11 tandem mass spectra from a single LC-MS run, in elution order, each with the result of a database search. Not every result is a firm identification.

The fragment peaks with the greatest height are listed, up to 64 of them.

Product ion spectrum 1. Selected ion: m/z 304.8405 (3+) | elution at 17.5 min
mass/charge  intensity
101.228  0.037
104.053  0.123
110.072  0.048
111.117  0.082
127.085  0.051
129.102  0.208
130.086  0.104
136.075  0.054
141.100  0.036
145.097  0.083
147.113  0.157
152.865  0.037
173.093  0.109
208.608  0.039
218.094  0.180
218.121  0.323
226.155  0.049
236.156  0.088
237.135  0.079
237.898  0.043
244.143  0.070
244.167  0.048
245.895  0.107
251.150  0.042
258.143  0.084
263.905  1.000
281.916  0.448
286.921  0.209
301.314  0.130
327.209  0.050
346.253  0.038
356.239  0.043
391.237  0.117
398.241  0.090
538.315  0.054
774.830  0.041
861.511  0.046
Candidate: MQRVPGPK
Probability: 99%
Intensity explained: 24%
Labelled peaks: 129.102 = y1-18, 147.113 = y1, 104.053 = immonium M, 391.237 = y7^2+, 130.086 = y1-17, 398.241 = y4, 258.143 = b4^2+, 327.209 = y6^2+, 226.155 = y2-18, 244.167 = y2, 208.608 = b3^2+

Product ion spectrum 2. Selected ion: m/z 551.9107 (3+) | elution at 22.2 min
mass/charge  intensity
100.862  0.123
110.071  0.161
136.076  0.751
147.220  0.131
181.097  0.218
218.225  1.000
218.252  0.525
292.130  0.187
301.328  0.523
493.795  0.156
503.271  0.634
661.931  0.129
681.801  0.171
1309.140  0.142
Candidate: YQGEEENSDVPCRK
Probability: 60%
Labelled peaks: 136.076 = immonium Y, 503.271 = y4, 292.130 = b2, 681.801 = y12^2+

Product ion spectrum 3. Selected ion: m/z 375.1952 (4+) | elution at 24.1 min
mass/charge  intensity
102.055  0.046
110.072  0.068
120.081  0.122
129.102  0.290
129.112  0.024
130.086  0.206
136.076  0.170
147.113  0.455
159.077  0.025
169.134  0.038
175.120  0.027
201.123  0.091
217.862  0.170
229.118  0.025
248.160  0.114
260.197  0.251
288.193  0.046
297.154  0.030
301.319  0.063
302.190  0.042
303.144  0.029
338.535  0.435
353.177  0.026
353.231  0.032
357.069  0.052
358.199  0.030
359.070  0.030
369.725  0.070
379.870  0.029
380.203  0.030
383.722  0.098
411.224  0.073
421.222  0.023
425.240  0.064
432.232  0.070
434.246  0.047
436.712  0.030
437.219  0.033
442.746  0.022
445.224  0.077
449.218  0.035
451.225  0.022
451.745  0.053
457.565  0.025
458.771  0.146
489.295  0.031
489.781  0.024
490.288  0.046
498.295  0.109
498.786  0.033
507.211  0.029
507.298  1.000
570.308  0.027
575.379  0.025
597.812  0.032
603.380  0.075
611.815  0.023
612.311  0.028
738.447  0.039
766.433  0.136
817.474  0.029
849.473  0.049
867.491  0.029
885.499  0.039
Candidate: YREFHRLYGEK
Probability: 98%
Intensity explained: 31%
Protein match: Nuclear pore complex protein Nup85 (Nup85, Q8R480)
Labelled peaks: 147.113 = y1, 129.102 = y1-18, 130.086 = y1-17, 136.076 = immonium Y, 120.081 = immonium F, 445.224 = b6^2+, 110.072 = immonium H, 451.745 = y7^2+, 102.055 = immonium E, 449.218 = b3, 297.154 = b6^3+, 436.712 = b6-17^2+, 303.144 = b2-17, 612.311 = b9^2+ 13C, 129.112 = immonium R, 611.815 = b9^2+, 421.222 = a3, 451.225 = b10^3+, 442.746 = y7-18^2+

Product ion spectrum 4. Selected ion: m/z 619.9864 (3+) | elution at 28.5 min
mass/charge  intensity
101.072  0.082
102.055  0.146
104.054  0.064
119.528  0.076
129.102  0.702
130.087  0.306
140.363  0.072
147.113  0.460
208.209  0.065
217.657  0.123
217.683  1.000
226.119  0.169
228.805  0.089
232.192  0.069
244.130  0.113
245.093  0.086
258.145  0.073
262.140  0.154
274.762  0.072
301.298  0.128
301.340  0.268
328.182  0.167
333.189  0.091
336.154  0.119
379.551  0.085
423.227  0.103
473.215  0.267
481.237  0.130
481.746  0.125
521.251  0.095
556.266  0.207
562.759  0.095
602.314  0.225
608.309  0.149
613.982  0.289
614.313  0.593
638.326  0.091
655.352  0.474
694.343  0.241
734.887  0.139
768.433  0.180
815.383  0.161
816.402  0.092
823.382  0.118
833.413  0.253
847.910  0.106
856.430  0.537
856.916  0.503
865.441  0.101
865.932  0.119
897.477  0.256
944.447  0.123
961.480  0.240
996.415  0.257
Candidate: QRIQELEQSAREQDK
Probability: 99%
Intensity explained: 56%
Protein match: Vesicle transport protein SEC20 (Bnip1, Q6QD59)
Labelled peaks: 129.102 = y1-18, 614.313 = parent-17^3+, 856.430 = b14^2+, 856.916 = y14-17^2+, 655.352 = b5, 147.113 = y1, 130.087 = y1-17, 613.982 = parent-18^3+, 897.477 = b7, 833.413 = y7, 961.480 = y8, 768.433 = b6, 328.182 = b5^2+, 262.140 = y2, 102.055 = immonium E, 734.887 = b12^2+, 481.237 = y8^2+, 944.447 = y8-17, 244.130 = y2-18, 847.910 = b14-17^2+, 865.441 = y14^2+, 638.326 = b5-17, 101.072 = a1

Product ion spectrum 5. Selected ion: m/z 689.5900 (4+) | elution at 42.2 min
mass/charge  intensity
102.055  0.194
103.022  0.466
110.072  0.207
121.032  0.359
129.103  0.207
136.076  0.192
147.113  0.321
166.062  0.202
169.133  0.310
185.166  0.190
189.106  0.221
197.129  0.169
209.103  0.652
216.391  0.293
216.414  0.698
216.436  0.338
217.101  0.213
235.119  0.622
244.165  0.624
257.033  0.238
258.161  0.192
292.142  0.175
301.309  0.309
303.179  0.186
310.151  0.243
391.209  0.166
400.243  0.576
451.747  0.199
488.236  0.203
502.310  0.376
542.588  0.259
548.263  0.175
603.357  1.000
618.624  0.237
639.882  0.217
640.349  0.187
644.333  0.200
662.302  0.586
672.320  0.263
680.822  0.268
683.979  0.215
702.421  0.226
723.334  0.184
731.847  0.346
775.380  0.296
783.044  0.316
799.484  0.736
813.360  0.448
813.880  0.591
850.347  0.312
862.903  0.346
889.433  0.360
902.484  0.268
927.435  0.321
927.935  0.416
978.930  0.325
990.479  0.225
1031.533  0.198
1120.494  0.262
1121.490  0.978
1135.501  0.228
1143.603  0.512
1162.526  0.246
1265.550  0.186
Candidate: AHTVPAHQDRAYDYVECPVTGARAK
Probability: 99%
Intensity explained: 43%
Protein match: Holocytochrome c-type synthase (Hccs, P53702)
Labelled peaks: 603.357 = y6, 799.484 = y8, 209.103 = b2, 400.243 = y8^2+, 927.935 = b16^2+ 13C, 502.310 = y5, 862.903 = b15^2+, 731.847 = b13^2+, 978.930 = b17^2+, 147.113 = y1, 927.435 = b16^2+, 783.044 = y21^3+, 902.484 = y9, 542.588 = b14^3+, 310.151 = b3, 618.624 = b16^3+, 702.421 = y7, 129.103 = y1-18, 110.072 = immonium H, 488.236 = b13^3+, 451.747 = y9^2+, 1031.533 = y10, 102.055 = immonium E, 136.076 = immonium Y, 723.334 = b13-17^2+, 548.263 = y15^3+, 292.142 = b3-18, 391.209 = b4-18

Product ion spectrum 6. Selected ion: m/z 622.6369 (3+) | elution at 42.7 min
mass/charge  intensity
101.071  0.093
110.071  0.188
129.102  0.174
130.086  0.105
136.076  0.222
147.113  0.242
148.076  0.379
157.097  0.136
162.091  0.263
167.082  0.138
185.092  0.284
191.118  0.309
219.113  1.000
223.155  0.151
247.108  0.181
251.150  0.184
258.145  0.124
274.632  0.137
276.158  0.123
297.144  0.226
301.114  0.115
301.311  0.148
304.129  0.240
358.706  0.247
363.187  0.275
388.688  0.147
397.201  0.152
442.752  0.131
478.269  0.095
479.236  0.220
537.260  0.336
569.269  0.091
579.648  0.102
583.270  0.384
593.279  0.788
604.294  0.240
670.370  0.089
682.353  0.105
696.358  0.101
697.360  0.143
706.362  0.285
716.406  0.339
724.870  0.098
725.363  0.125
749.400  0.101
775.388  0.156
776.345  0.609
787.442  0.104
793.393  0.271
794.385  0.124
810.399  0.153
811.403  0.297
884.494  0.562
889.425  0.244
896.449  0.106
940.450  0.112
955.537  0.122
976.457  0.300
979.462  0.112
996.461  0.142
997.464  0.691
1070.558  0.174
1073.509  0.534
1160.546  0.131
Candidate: HINNNLSPSLGDAQEEK
Probability: 99%
Intensity explained: 41%
Protein match: Protein FAM171B (Fam171b, Q14CH0)
Labelled peaks: 593.279 = b5, 776.345 = y7, 1073.509 = y10, 537.260 = y10^2+, 976.457 = y9, 706.362 = b6, 793.393 = b7, 889.425 = y8, 147.113 = y1, 604.294 = y5, 297.144 = b5^2+, 479.236 = b4, 110.071 = immonium H, 251.150 = b2, 129.102 = y1-18, 775.388 = b7-18, 397.201 = b7^2+, 223.155 = a2, 388.688 = b7-17^2+, 1160.546 = y11, 258.145 = y2-18, 276.158 = y2, 130.086 = y1-17, 101.071 = immonium Q

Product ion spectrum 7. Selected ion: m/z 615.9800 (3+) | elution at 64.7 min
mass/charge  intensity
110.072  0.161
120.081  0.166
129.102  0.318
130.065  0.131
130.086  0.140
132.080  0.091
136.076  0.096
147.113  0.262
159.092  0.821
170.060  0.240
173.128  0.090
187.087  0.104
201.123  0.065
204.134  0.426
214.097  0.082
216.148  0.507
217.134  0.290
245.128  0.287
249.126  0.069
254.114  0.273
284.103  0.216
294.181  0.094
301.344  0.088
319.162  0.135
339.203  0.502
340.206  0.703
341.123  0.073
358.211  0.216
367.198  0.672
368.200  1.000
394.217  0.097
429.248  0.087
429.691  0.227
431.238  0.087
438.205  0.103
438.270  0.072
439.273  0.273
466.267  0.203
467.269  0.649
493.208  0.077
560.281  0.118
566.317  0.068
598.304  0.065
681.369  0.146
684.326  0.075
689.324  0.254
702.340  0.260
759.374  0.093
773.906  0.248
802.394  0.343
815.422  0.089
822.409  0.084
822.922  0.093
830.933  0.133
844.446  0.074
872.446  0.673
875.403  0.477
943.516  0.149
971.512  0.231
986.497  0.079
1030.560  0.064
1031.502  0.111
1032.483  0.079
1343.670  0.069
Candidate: ITREDSLGVWEEHFK
Probability: 90%
Intensity explained: 34%
Protein match: CLIP-associating protein 1 (Clasp1, Q80TV8)
Labelled peaks: 159.092 = immonium W, 872.446 = b8, 875.403 = y6, 129.102 = y1-18, 147.113 = y1, 702.340 = b6, 689.324 = y5, 971.512 = b9, 429.691 = y6-17^2+, 120.081 = immonium F, 110.072 = immonium H, 943.516 = a9, 130.086 = y1-17, 560.281 = y4, 438.205 = y6^2+, 294.181 = y2, 815.422 = b7, 431.238 = y3, 684.326 = b6-18, 844.446 = a8

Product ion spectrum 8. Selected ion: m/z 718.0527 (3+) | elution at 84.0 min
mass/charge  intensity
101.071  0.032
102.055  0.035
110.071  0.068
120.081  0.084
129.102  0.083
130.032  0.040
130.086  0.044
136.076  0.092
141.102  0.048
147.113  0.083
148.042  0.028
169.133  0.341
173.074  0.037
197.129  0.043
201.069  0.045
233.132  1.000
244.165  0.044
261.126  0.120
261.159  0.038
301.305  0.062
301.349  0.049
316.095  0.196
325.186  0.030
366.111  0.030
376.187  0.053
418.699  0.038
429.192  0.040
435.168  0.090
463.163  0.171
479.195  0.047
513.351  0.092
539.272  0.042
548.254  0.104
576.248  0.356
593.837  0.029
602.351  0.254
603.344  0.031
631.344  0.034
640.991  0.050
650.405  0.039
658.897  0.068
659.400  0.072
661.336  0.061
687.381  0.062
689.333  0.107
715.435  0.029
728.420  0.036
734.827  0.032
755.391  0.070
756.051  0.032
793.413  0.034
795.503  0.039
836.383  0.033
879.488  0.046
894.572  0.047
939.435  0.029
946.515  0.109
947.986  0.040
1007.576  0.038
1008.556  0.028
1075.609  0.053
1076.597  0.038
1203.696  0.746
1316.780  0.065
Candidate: M(+15.99)IPCDFLIPVQTQHPIRK
Probability: 90%
Intensity explained: 70%
Labelled peaks: 233.132 = a2, 1203.696 = y10, 576.248 = internal-PCDFL, 602.351 = y10^2+, 316.095 = internal-PCD, 463.163 = internal-PCDF, 261.126 = b2, 946.515 = y16^2+, 689.333 = internal-PCDFLI, 513.351 = y4, 120.081 = immonium F, 129.102 = y1-18, 147.113 = y1, 659.400 = y11^2+ 13C, 658.897 = y11^2+, 110.071 = immonium H, 1316.780 = y11, 376.187 = internal-DFL, 479.195 = internal-CDFL, 201.069 = internal-PC, 130.086 = y1-17, 197.129 = b2-64, 650.405 = y5, 261.159 = internal-FL, 1007.576 = y8, 173.074 = internal-PC-28, 631.344 = y16^3+, 101.071 = immonium Q, 325.186 = internal-PVQ, 366.111 = internal-CDF, 593.837 = y10-17^2+, 715.435 = y12^2+

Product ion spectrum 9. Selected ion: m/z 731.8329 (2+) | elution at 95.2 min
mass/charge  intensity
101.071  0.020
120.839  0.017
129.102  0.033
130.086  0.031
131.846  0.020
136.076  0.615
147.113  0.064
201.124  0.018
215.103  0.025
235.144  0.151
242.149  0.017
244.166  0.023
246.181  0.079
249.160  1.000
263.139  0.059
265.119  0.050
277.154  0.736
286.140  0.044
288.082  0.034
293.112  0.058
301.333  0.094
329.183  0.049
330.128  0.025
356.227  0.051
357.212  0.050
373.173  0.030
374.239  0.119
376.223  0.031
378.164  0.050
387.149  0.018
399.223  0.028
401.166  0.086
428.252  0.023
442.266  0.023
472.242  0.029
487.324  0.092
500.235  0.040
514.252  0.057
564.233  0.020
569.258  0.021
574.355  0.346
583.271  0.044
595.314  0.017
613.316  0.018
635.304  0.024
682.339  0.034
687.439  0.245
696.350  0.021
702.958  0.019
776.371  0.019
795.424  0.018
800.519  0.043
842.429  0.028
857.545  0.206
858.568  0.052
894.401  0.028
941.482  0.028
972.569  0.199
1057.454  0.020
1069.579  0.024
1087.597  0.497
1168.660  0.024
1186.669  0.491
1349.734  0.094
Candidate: YELYSMDWDLK
Probability: 90%
Intensity explained: 15%
Protein match: Vacuolar protein sorting-associated protein 16 homolog (Vps16, Q920Q4)
Labelled peaks: 136.076 = immonium Y, 147.113 = y1, 293.112 = b2, 265.119 = a2, 357.212 = y3-18, 129.102 = y1-18, 130.086 = y1-17, 894.401 = y7, 569.258 = b4, 1057.454 = y8

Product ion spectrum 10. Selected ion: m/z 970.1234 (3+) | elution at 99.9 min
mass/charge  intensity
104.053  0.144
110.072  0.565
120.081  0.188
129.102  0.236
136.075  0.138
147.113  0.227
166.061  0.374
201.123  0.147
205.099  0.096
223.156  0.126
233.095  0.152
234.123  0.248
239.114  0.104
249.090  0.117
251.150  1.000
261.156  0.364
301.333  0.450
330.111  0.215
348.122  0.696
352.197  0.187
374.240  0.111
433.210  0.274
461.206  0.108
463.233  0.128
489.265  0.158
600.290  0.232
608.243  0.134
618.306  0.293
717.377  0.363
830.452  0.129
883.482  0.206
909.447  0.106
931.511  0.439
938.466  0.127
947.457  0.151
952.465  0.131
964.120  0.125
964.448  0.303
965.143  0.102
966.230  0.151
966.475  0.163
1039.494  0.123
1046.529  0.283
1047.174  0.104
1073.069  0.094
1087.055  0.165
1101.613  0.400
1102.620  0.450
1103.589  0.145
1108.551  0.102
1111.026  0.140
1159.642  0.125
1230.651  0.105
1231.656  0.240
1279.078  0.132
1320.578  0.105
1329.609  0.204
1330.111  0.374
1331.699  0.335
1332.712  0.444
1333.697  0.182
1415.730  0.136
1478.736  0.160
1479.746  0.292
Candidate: IHTYSSPTFCDHCGSLLYGLIHQGMK
Probability: 90%
Intensity explained: 33%
Protein match: Protein kinase C beta type (Prkcb, P68404)
Labelled peaks: 251.150 = b2, 110.072 = immonium H, 1330.111 = y24^2+ 13C, 964.448 = parent-17^3+, 433.210 = internal-SPTF, 129.102 = y1-18, 600.290 = y5, 147.113 = y1, 883.482 = y8, 1329.609 = y24^2+, 120.081 = immonium F, 352.197 = b3, 104.053 = immonium M, 136.075 = immonium Y, 1279.078 = y23^2+, 463.233 = y4, 223.156 = a2, 964.120 = parent-18^3+
Probably mixed in: MTDIM(+15.99)TEGITIVEDINK (2+, m/z 969.97): 233.095 = b2, 261.156 = y2, 348.122 = b3, 374.240 = y3, 461.206 = b4, 489.265 = y4, 608.243 = b5, 618.306 = y5, 717.377 = y6, 931.511 = y8, 1101.613 = y10, 1230.651 = y11, 1331.699 = y12, 1478.736 = y13

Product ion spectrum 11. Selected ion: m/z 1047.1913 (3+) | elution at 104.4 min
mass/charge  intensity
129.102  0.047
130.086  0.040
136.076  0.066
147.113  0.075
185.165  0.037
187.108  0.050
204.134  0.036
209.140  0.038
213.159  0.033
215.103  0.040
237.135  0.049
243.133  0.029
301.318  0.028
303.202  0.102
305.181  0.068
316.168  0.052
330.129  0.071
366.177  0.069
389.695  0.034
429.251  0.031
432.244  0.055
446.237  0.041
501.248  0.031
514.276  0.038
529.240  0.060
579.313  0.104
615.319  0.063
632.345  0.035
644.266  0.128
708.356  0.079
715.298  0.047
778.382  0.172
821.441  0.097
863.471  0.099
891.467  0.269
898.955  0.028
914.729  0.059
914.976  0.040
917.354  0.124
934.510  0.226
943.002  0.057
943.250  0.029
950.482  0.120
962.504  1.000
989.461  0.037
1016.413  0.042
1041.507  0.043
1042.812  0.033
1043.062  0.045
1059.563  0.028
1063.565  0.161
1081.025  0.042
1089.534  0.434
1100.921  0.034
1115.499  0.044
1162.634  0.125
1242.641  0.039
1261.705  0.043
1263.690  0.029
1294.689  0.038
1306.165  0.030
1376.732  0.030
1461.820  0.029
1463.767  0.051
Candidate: NRGSVTYIAPPGNYDASDVVLELEFEGVK
Probability: 99%
Intensity explained: 78%
Protein match: V-type proton ATPase catalytic subunit A (Atp6v1a, P50516)
Labelled peaks: 962.504 = b9, 1089.534 = y20^2+, 891.467 = b8, 934.510 = a9, 778.382 = b7, 1063.565 = y9, 644.266 = internal-PPGNYD, 1162.634 = y10, 950.482 = y8, 579.313 = y5, 303.202 = y3, 863.471 = a8, 821.441 = y7, 708.356 = y6, 147.113 = y1, 366.177 = internal-PPGN, 136.076 = immonium Y, 615.319 = b6, 529.240 = internal-PPGNY, 432.244 = y4, 1463.767 = y13, 187.108 = internal-SV, 129.102 = y1-18, 1261.705 = y11, 1041.507 = parent-17^3+, 1081.025 = y20-17^2+, 446.237 = b8^2+, 215.103 = internal-DV, 130.086 = y1-17, 514.276 = b5, 989.461 = b19^2+, 185.165 = internal-VL-28, 389.695 = b7^2+, 213.159 = internal-VL, 1376.732 = y12, 243.133 = internal-LE, 1059.563 = b10

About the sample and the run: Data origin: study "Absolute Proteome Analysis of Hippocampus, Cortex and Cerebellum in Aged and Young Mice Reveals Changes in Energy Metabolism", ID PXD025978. organism=Mus musculus. Brain regions lysed in SDS; MED FASP digestion with LysC then trypsin without cysteine alkylation; LC-MS/MS on Q Exactive HF; MaxQuant analysis with total protein approach quantification. Conditions of this sample: strain: C57BL/10J; extract: SDS lysate, MED FASP LysC and trypsin digest. Protease for the digest: trypsin. For these measurements the instrument was Q Exactive HF and fragmentation was done by HCD.